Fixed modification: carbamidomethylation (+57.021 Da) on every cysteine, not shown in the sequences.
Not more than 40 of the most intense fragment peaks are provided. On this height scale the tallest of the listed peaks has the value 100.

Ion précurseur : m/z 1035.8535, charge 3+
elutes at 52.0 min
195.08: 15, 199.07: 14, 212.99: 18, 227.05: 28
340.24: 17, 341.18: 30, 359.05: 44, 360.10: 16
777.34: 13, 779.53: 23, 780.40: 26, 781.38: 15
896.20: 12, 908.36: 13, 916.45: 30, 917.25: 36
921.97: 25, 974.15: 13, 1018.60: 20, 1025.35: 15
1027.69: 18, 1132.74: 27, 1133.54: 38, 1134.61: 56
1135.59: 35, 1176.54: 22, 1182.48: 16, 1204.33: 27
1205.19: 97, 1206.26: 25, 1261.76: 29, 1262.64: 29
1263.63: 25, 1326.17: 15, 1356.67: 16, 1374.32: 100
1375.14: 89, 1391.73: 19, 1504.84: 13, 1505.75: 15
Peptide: ETQPEIGSSQESADAALKEPEQ[Deamidated]PPLIPSR
Confidence in the match: unlikely, 35%
Not ruled out: none
Observed mass: 3104.539 Da
Ions assigned: 212.99 is b2-18 | 341.18 is y3-18 or b3-18 | 359.05 is b3 or y3 | 779.53 is y7 | 917.25 is y17(2+) | 921.97 is b18(2+) | 1025.35 is y19(2+) | 1132.74 is y21(2+) | 1134.61 is y10 | 1135.59 is y10 M+1 | 1176.54 is y22(2+) | 1204.33 is y23(2+) or b23-17(2+) | 1263.63 is y11 | 1374.32 is y26(2+) or b26(2+) | 1391.73 is y12 | 1504.84 is y13

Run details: Sample source (organism): Homo sapiens. Recorded for this sample: material: skeletal muscle biopsy; clinical group: healthy (no neuromuscular disorder); extract: whole tissue protein lysate, tryptic digest. Protease: trypsin. Instrument and fragmentation method: Orbitrap Fusion Lumos, HCD. Fragments were measured at unit resolution, so match them within 0.5 m/z.